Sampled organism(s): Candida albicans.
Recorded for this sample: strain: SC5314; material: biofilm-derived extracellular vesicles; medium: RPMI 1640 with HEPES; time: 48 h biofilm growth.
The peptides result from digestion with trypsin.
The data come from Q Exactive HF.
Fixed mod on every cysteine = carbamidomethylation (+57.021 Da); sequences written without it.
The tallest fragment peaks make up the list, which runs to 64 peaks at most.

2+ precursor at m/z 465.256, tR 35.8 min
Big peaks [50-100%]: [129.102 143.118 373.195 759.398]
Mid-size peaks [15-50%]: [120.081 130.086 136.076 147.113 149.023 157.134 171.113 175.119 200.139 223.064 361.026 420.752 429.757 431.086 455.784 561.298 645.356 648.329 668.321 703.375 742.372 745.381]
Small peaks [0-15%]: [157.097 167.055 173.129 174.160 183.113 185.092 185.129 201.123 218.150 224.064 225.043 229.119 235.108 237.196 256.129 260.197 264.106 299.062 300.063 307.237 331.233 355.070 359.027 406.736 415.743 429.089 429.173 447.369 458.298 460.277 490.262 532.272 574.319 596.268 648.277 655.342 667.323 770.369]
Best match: GINANELAK
Confidence: 99%
PTMs: none
Explained intensity: 39%
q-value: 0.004
Measured neutral mass: 928.497 Da
Peak identities:
ion	m/z
y1-H2O	129.102
y1-NH3	130.086
a2	143.118
y1	147.113
b2	171.113
y2-H2O	200.139
y2-NH3	201.123
y2	218.150
y3	331.233
NANE internal	429.173
y4	460.277
y5	574.319
y6	645.356
y7-NH3	742.372
y7	759.398